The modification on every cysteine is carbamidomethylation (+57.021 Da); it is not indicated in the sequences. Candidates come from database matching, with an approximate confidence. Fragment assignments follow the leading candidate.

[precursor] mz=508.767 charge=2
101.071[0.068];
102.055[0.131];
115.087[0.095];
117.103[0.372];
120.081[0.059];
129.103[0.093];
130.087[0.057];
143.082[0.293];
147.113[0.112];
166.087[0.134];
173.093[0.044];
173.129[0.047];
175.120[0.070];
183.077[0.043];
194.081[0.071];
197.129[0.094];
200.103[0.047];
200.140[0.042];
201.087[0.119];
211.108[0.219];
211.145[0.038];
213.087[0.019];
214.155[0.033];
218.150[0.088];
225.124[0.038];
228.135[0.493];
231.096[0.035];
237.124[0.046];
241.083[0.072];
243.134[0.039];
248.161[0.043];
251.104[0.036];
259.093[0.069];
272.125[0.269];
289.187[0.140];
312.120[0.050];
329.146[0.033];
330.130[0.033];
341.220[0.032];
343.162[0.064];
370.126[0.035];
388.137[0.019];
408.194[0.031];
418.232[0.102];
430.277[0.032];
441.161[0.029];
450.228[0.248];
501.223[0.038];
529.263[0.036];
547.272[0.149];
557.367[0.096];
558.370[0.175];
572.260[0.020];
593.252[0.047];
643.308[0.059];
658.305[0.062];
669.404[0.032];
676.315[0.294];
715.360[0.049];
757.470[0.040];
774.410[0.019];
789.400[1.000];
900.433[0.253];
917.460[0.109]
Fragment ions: 147.113 (y1 +K) | 218.150 (y2 +A) | 289.187 (y3 +A) | 418.232 (y4 +E) | 547.272 (y5 +E) | 676.315 (y6 +E) | 789.400 (y7 +L) | 917.460 (y8 +Q) | 228.135 (b2 +VQ) | 341.220 (b3 +L) | 129.103 (y1-H2O) | 130.087 (y1-NH3) | 529.263 (y5-H2O) | 658.305 (y6-H2O) | 900.433 (y8-NH3) | 450.228 (y8-H2O^2+) | 211.108 (b2-NH3) | 200.140 (a2) | 115.087 (int AA-CO) | 143.082 (int AA) | 173.093 (int EA-CO) | 183.077 (int EA-H2O) | 201.087 (int EA) | 225.124 (int LE-H2O) | 231.096 (int EE-CO) | 241.083 (int EE-H2O) | 243.134 (int LE) | 259.093 (int EE) | 272.125 (int EAA) | 312.120 (int EEA-H2O) | 330.130 (int EEA) | 370.126 (int EEE-H2O) | 388.137 (int EEE) | 501.223 (int LEEE) | 101.071 (immonium Q) | 102.055 (immonium E)
Peptide: VQLEEEAAK (confidence 0.99)
Calculated mass: 1015.5186 Da
Intensity explained: 73%
Precursor neutral mass: 1015.519 Da

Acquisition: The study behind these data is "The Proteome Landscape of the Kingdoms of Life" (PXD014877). Experimental condition: organism: Gallus gallus; fraction: high-pH fraction 7. Enzymatic digestion was performed using trypsin. Instrument: Q Exactive (fragmentation by HCD).